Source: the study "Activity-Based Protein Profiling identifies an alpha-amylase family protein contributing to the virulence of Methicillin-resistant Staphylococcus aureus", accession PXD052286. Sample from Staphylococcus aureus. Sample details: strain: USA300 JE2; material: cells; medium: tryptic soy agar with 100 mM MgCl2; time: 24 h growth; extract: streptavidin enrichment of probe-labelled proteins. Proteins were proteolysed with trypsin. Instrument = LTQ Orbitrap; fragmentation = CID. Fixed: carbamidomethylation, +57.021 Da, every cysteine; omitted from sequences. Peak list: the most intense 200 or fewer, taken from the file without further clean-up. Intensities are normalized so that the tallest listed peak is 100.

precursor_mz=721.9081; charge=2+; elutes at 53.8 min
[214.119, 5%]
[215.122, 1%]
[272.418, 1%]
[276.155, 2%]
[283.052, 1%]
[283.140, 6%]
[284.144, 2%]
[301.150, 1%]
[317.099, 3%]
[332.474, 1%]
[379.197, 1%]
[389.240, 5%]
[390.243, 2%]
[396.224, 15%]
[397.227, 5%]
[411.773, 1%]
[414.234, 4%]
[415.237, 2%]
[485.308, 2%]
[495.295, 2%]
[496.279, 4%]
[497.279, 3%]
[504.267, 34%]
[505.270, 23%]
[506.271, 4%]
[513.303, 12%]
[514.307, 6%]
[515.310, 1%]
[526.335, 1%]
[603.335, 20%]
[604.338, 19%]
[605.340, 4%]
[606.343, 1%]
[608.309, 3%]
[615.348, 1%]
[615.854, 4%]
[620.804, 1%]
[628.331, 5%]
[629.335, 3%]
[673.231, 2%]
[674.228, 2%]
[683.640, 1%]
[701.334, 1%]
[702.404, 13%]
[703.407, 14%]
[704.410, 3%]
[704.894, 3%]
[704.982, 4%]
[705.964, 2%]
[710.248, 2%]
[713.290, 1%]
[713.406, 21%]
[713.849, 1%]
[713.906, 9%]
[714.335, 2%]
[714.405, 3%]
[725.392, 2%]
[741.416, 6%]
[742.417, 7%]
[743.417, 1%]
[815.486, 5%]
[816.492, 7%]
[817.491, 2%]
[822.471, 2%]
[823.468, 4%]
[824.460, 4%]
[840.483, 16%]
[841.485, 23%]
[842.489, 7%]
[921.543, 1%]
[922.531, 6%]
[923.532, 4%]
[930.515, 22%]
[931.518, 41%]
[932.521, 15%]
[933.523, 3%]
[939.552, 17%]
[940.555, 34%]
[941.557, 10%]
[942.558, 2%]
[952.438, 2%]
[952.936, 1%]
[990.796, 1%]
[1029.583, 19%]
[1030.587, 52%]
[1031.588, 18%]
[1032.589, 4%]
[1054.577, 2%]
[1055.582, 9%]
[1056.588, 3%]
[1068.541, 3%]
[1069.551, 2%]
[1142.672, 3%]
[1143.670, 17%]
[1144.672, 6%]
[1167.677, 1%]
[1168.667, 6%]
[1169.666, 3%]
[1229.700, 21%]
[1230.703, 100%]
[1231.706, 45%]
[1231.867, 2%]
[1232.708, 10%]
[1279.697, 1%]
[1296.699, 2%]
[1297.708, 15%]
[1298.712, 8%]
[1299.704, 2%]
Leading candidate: NVSLVDLVVDLEK, probability 99%
PTMs: none
Chemical formula: C64H111N15O22
Share of listed intensity explained: 34%
From protein: Glyceraldehyde-3-phosphate dehydrogenase 2 (gapA2, P64180)
Neutral mass: 1441.802 Da
Order not shown by the fragments: N1-V2
Peak annotations:
m/z 214.119: b2
m/z 215.122: b2 isotope
m/z 276.155: y2
m/z 283.140: b3-H2O
m/z 284.144: b3-H2O isotope
m/z 301.150: b3
m/z 389.240: y3
m/z 390.243: y3 isotope
m/z 396.224: b4-H2O
m/z 397.227: b4-H2O isotope
m/z 414.234: b4
m/z 415.237: b4 isotope
m/z 485.308: a5
m/z 495.295: b5-H2O
m/z 496.279: b5-NH3
m/z 504.267: y4
m/z 505.270: y4 isotope
m/z 506.271: y4 2nd isotope
m/z 513.303: b5
m/z 514.307: b5 isotope
m/z 515.310: b5 2nd isotope
m/z 603.335: y5
m/z 615.348: y11++
m/z 628.331: b6
m/z 629.335: b6 isotope
m/z 702.404: y6
m/z 741.416: b7
m/z 815.486: y7
m/z 822.471: b8-H2O
m/z 840.483: b8
m/z 921.543: b9-H2O
m/z 922.531: b9-NH3
m/z 923.532: b9-NH3 isotope
m/z 930.515: y8
m/z 939.552: b9
m/z 1029.583: y9
m/z 1054.577: b10
m/z 1142.672: y10
m/z 1229.700: y11
m/z 1296.699: b12